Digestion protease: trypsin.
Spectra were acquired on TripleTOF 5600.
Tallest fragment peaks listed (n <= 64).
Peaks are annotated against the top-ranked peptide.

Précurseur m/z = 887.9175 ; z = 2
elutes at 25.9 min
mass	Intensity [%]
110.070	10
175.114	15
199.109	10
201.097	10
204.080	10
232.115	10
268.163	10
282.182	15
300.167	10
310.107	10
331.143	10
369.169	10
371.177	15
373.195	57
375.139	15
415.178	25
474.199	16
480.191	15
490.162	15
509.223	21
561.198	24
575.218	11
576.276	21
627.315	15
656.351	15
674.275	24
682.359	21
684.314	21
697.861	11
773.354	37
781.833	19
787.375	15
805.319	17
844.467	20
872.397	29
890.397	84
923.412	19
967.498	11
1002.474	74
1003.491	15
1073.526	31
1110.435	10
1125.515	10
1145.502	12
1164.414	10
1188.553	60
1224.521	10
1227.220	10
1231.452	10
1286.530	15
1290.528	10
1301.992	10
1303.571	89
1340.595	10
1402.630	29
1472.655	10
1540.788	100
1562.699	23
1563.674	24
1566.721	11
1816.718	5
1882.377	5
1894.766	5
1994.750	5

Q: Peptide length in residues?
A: The peptide is 16 residues long.

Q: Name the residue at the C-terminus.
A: Arginine, written R.

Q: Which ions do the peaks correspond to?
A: y5+ = 576.28, y9+ = 1002.47, y10+ +A = 1073.53, y11+ +D = 1188.55, y12+ +D = 1303.57, y13+ +V = 1402.63, y14+ +C[Carbamidomethyl] = 1562.70, y14++ = 781.83, b3+ +IVC[Carbamidomethyl] = 373.20, b7+ = 773.35, b14+ = 1472.66, y12-NH3+ = 1286.53, b6-H2O+ = 684.31, internal ALP = 282.18, internal C[Carbamidomethyl]VDD = 490.16

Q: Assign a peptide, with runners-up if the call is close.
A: IVC[Carbamidomethyl]VDDALPSEGSEQR
Probability correct: 0.99
Not ruled out: none in contention

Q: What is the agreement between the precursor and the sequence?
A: Calculation gives m/z 887.9174, hence an error of +0.1 ppm.